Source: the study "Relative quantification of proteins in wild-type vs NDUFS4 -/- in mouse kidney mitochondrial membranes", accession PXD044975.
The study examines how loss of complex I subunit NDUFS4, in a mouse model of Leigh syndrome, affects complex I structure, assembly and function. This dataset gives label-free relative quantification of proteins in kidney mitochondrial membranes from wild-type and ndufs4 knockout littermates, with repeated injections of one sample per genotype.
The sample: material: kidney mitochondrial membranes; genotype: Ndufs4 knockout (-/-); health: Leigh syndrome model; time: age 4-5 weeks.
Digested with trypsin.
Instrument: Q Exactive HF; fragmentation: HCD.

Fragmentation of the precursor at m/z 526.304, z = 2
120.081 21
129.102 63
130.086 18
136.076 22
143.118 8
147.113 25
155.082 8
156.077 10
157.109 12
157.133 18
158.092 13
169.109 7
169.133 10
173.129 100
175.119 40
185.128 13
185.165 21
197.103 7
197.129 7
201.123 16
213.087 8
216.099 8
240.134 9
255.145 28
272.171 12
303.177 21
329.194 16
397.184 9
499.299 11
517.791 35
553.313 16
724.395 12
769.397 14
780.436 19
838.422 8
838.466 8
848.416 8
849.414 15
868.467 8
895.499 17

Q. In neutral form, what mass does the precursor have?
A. 1050.593 Da. Working: subtract the proton mass 1.00728 from the m/z, then multiply by 2.

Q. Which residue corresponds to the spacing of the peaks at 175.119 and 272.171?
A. The residue matching the gap of 97.052 is proline (P), residue mass 97.053.

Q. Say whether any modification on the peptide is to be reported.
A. No.

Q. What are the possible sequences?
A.
1) RGPIEINPR	0.99

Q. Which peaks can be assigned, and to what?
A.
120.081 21 unassigned
129.102 63 unassigned
130.086 18 unassigned
136.076 22 unassigned
143.118 8 unassigned
147.113 25 unassigned
155.082 8 unassigned
156.077 10 unassigned
157.109 12 y1-H2O
157.133 18 unassigned
158.092 13 y1-NH3
169.109 7 unassigned
169.133 10 unassigned
173.129 100 unassigned
175.119 40 y1
185.128 13 unassigned
185.165 21 unassigned
197.103 7 b2-NH3
197.129 7 unassigned
201.123 16 unassigned
213.087 8 unassigned
216.099 8 unassigned
240.134 9 unassigned
255.145 28 y2-NH3
272.171 12 y2
303.177 21 unassigned
329.194 16 unassigned
397.184 9 unassigned
499.299 11 y4
517.791 35 precursor-NH3++
553.313 16 b5
724.395 12 y6-NH3
769.397 14 unassigned
780.436 19 b7
838.422 8 unassigned
838.466 8 unassigned
848.416 8 unassigned
849.414 15 unassigned
868.467 8 unassigned
895.499 17 y8

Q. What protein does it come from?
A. Quinone oxidoreductase (Cryz, P47199), residues 251 to 259.

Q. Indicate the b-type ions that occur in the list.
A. b5 and b7.

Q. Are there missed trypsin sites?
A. 1 (after R1).